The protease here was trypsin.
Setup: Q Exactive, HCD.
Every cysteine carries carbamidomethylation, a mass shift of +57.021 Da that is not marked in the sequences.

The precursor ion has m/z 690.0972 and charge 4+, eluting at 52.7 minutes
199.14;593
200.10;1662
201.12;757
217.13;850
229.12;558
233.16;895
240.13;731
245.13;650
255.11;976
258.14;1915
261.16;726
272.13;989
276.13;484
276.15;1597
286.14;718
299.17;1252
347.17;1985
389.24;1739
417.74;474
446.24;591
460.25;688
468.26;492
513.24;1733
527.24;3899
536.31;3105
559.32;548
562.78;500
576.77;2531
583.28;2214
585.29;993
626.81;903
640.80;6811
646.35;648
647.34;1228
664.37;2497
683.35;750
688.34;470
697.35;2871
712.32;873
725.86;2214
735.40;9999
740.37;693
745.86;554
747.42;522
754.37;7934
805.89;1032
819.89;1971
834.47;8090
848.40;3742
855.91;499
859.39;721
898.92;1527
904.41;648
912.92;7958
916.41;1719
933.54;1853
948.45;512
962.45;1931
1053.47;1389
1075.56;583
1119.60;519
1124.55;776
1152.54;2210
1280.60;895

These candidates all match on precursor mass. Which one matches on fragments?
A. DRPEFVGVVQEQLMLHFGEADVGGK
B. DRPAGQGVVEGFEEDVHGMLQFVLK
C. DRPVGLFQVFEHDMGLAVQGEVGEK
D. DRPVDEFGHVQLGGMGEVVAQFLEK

Answer D: DRPVDEFGHVQLGGMGEVVAQFLEK. The b and y ion matches total 2 for A, 2 for B, 3 for C and 28 for D.

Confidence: very high
Peak annotations:
735.40: y6
834.47: y7
912.92: b17 2+
754.37: b14 2+
640.80: b11 2+
527.24: b9 2+
848.40: b16 2+
536.31: y4
697.35: b12 2+
576.77: b10 2+
664.37: y5
583.28: b5
725.86: b13 2+
1152.54: b10
347.17: AQF internal
819.89: b15 2+
962.45: b18 2+
258.14: y2-H2O
933.54: y8
389.24: y3
916.41: b8
200.10: AQ internal
276.15: y2
1053.47: b9
299.17: QLG internal
647.34: y5-NH3
272.13: b2
255.11: b2-NH3
233.16: FL-CO internal
1280.60: b11
712.32: b6
1124.55: a10
201.12: EV-CO internal
261.16: FL internal
859.39: b7
286.14: GEV internal
460.25: AQFL internal
904.41: b17-NH3 2+
646.35: y5-H2O
199.14: VV internal
446.24: VAQF internal
229.12: EV internal
745.86: b14-NH3 2+
1119.60: y10
468.26: b4
276.13: QF internal
417.74: y7 2+
688.34: b12-H2O 2+